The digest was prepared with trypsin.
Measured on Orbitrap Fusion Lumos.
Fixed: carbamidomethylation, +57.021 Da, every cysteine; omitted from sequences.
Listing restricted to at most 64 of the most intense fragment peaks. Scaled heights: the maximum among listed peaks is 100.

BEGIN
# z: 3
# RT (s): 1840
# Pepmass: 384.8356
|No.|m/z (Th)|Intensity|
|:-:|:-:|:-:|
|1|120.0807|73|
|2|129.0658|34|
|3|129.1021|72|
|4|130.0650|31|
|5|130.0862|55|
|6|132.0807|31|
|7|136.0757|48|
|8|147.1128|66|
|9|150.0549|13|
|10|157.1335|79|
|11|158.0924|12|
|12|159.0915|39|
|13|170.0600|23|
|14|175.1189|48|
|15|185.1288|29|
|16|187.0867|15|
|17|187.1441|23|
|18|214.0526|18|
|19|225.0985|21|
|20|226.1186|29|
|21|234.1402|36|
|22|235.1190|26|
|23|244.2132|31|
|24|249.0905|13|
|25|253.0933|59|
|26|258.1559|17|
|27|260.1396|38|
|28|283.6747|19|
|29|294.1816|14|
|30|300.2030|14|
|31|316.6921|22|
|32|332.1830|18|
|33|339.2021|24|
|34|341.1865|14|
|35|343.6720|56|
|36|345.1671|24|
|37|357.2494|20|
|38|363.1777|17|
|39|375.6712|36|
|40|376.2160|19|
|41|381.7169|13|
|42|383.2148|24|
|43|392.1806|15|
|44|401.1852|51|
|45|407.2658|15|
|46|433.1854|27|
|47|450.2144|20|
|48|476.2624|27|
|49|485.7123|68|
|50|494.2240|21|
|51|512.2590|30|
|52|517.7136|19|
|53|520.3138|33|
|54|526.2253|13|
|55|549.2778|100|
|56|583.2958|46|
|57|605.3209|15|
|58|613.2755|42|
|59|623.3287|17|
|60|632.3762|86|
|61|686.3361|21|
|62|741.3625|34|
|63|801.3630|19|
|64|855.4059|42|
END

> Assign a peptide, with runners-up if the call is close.
TWDHYQM(+15.99)R [99%]

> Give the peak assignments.
136.0757 is Imm-Y | 158.0924 is y1-NH3 | 159.0915 is Imm-W | 175.1189 is y1 | 258.1559 is y2-CH4SO | 260.1396 is a2 | 343.6720 is y5-CH4SO^2 | 375.6712 is y5^2 | 401.1852 is y6-CH4SO^2 | 433.1854 is y6^2 | 450.2144 is y3 | 494.2240 is y7-CH4SO^2 | 517.7136 is y7-NH3^2 | 526.2253 is y7^2 | 549.2778 is y4-CH4SO | 613.2755 is y4 | 686.3361 is y5-CH4SO | 801.3630 is y6-CH4SO
Apparently also in the isolation window: LAINGTAEAHR (3+), giving 185.1288 is b2 | 383.2148 is y3 | 512.2590 is y4 | 583.2958 is y5 | 741.3625 is y7 | 855.4059 is y8